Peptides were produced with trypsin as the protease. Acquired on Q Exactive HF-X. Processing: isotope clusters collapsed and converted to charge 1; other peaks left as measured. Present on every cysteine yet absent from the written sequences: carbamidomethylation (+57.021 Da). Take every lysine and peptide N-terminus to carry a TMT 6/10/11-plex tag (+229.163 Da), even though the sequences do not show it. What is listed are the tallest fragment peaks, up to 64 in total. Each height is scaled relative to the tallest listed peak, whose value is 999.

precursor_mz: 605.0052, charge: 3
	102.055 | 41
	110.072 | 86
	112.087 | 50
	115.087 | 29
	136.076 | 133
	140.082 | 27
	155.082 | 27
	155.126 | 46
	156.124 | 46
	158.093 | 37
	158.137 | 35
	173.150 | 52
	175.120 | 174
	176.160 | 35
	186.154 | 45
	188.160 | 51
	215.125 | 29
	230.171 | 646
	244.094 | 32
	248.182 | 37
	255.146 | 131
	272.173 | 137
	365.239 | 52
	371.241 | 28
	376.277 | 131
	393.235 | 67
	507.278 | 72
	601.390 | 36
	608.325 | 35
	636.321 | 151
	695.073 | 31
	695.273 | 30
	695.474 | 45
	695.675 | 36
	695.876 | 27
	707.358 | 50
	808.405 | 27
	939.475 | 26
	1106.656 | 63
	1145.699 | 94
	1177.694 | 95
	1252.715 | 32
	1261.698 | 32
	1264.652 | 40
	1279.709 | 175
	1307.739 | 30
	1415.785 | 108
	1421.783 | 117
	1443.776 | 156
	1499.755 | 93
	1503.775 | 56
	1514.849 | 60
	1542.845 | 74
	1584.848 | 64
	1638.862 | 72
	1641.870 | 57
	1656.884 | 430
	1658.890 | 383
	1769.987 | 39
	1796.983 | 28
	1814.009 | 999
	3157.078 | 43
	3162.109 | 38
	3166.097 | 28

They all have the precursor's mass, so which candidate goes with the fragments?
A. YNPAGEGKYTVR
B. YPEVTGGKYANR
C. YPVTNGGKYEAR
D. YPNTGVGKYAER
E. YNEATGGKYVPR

E = YNEATGGKYVPR.

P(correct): 99%
Annotated peaks: y1 at 175.12; y2 at 272.17; y3 at 371.24; y8 at 1106.66; y9 at 1177.69; b1 at 393.24; b2 at 507.28; b3 at 636.32; b4 at 707.36; b5 at 808.41; b8 at 1279.71; y1-NH3 at 158.09; y2-NH3 at 255.15; b8-H2O at 1261.70; a1 at 365.24; a3 at 608.33; E immonium at 102.06; R-NH3 immonium at 112.09; Y immonium at 136.08; intact tag at 230.17